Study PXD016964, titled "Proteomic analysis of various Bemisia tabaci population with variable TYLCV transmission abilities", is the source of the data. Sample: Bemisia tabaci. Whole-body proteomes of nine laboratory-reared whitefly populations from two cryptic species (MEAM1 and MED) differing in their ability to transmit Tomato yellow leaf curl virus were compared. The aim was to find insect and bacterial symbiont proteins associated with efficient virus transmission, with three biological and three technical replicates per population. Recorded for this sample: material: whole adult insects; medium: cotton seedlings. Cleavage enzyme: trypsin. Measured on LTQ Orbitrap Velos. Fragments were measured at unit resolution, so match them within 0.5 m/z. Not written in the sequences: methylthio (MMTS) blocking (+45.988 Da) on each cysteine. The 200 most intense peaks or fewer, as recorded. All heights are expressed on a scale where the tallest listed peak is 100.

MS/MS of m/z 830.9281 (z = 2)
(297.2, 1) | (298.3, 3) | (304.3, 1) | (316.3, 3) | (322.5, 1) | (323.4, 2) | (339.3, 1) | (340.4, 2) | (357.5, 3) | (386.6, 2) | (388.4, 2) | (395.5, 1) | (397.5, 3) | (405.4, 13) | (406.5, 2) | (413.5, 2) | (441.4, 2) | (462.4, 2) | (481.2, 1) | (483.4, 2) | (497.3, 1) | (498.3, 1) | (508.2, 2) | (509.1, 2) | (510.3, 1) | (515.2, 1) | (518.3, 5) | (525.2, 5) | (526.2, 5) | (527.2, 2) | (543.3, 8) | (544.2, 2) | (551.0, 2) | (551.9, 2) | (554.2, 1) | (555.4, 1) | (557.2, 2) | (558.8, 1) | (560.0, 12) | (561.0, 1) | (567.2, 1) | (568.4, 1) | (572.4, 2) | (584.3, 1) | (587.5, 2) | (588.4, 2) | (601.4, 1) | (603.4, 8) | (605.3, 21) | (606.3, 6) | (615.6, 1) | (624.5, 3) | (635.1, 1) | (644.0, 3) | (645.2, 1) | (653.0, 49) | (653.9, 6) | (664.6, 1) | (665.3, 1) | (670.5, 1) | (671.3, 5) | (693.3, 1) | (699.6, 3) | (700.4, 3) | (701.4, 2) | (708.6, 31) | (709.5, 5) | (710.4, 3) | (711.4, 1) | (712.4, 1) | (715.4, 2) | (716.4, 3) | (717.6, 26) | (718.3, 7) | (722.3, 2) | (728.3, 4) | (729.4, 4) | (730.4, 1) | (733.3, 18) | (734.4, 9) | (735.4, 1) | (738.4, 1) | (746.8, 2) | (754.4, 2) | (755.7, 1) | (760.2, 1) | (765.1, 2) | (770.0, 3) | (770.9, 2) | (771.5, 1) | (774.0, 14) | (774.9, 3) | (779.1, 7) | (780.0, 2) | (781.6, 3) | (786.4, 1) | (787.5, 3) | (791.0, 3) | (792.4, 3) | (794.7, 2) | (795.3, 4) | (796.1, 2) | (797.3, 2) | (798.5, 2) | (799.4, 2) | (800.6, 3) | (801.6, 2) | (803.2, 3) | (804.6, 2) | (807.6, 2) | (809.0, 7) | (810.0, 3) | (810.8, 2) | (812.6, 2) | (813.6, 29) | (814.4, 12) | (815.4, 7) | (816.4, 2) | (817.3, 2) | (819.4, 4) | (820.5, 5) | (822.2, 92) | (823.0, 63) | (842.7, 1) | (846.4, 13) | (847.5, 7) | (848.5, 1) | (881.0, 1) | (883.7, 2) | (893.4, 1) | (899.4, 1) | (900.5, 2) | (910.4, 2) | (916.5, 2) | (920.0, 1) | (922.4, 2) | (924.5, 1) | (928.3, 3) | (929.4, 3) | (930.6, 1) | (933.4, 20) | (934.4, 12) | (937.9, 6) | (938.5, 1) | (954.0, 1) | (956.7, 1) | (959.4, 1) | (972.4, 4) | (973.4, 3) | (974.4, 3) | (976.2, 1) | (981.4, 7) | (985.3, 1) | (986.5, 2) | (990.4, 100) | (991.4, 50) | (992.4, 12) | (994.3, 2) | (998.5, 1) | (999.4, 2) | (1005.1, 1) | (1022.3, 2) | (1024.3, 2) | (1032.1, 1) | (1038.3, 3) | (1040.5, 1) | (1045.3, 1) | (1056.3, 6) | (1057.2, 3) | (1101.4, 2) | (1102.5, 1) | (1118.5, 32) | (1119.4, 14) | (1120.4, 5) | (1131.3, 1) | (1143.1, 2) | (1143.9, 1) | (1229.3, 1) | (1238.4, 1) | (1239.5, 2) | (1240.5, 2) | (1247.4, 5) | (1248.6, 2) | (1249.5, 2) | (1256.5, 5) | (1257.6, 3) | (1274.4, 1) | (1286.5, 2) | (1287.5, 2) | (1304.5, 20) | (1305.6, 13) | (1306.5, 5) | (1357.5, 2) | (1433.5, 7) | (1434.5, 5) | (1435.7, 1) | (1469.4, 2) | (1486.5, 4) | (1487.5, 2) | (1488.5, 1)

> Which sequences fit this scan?
- NLEGEKGSLQSITER (confidence 0.99)

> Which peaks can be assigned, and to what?
518.3 (y4); 605.3 (y5); 733.3 (y6); 846.4 (y7); 933.4 (y8); 990.4 (y9); 1118.5 (y10); 560.0 (y10++); 1304.5 (y12); 653.0 (y12++); 717.6 (y13++); 774.0 (y14++); 543.3 (b5); 671.3 (b6); 728.3 (b7); 928.3 (b9); 1056.3 (b10); 1256.5 (b12); 1486.5 (b14); 716.4 (y6-NH3); 972.4 (y9-H2O); 1286.5 (y12-H2O); 708.6 (y13-H2O++); 525.2 (b5-H2O); 910.4 (b9-H2O); 822.2 (precursor-H2O++); 544.2 (b5 iso1); 606.3 (y5 iso1); 734.4 (y6 iso1); 847.5 (y7 iso1); 934.4 (y8 iso1); 991.4 (y9 iso1); 1057.2 (b10 iso1); 1119.4 (y10 iso1); 1257.6 (b12 iso1); 1305.6 (y12 iso1); 1487.5 (b14 iso1)

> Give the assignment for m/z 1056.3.
The signal at m/z 1056.3 is annotated b10: the first 10 residues (NLEGEKGSLQ), charge 1+.

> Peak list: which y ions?
y4, y5, y6, y7, y8, y9, y10, y12, y13 and y14.

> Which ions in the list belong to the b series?
b5, b6, b7, b9, b10, b12 and b14.

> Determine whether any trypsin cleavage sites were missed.
Yes, 1; the enzyme did not cut after K6.